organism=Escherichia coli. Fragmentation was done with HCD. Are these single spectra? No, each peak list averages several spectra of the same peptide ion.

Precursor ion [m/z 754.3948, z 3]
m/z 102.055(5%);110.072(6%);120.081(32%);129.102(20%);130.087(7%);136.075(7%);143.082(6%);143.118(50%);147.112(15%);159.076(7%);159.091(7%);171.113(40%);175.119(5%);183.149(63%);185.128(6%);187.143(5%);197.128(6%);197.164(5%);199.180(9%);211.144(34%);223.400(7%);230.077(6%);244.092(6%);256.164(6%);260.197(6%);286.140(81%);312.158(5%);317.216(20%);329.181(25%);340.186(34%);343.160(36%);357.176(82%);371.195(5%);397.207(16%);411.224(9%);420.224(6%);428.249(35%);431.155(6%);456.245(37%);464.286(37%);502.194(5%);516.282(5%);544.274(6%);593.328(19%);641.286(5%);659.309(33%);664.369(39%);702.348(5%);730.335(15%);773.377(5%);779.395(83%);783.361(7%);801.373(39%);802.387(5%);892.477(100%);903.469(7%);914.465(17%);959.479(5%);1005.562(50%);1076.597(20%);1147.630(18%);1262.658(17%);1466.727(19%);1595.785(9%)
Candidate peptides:
1) GLDAVPIEGFDAAILDAEFGLK [99%]
Modified residues: none
Formula: C104H161N23O33
From protein: Oxygen-insensitive NAD(P)H nitroreductase (nfsB, P38489)
Location: 158-179
Ion assignments: 147.112 y1 +K, 260.197 y2 +L, 317.216 y3 +G, 464.286 y4 +F, 593.328 y5 +E, 664.369 y6 +A, 779.395 y7 +D, 892.477 y8 +L, 1005.562 y9 +I, 1076.597 y10 +A, 1147.630 y11 +A, 1262.658 y12 +D, 1595.785 y15 +EGF, 903.469 y17²⁺ +PI, 171.113 b2 +GL, 286.140 b3 +D, 357.176 b4 +A, 456.245 b5 +V, 129.102 y1-H2O, 130.087 y1-NH3, 143.118 a2, 329.181 a4, 428.249 a5, 143.082 int(AA), 183.149 int(PI-CO), 185.128 int(AI), 197.128 int(VP), 211.144 int(PI), 256.164 int(AAI), 340.186 int(PIE), 371.195 int(DAAI), 397.207 int(PIEG), 544.274 int(PIEGF), 659.309 int(PIEGFD), 102.055 immonium E, 120.081 immonium F